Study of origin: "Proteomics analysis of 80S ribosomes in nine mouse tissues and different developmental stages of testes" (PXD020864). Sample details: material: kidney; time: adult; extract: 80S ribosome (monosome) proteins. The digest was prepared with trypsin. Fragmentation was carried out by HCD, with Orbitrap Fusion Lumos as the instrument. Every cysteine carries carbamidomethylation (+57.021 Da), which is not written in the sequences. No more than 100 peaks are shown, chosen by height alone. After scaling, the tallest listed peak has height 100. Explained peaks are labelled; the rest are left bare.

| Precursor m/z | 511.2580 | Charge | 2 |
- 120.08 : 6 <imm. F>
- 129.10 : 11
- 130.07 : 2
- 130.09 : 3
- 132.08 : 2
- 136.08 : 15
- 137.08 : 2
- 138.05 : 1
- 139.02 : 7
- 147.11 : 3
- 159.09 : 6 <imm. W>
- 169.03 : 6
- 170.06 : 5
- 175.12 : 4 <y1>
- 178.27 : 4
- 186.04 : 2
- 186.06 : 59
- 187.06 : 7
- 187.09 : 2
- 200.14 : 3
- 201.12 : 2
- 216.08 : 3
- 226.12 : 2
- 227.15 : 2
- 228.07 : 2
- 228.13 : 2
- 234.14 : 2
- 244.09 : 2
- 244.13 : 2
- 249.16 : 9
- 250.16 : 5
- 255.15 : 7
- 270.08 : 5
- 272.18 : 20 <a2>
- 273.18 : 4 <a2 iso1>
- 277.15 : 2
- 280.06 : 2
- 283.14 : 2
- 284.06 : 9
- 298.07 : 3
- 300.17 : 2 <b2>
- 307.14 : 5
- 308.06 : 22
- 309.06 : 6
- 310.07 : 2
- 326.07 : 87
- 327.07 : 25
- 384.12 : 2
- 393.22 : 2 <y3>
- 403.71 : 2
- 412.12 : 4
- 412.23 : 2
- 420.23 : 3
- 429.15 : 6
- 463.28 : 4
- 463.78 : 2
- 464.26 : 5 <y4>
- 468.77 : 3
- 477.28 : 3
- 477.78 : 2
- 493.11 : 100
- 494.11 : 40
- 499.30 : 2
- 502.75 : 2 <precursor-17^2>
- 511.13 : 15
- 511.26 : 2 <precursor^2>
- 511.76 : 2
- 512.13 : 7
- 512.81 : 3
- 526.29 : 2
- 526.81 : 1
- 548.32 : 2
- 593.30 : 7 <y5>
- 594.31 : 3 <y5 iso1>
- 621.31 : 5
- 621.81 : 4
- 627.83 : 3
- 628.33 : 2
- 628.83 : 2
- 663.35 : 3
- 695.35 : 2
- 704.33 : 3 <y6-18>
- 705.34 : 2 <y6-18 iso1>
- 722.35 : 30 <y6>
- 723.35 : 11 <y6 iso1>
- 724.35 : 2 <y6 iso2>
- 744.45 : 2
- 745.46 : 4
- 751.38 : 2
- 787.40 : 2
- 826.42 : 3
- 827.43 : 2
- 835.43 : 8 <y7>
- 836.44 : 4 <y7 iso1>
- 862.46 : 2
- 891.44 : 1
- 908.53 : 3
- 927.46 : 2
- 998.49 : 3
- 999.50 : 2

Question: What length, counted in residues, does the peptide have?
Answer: 8 amino acid residues.

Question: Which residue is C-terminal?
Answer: Arginine (R)

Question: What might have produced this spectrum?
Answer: WIEEAAFR, 99%

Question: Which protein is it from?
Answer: Dimethylglycine dehydrogenase, mitochondrial (Dmgdh, Q9DBT9), residues 599 to 606.

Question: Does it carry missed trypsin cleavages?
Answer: Zero missed sites.

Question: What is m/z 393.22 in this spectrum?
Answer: The peak at m/z 393.22 is y3: the last 3 residues (AFR), charge 1+.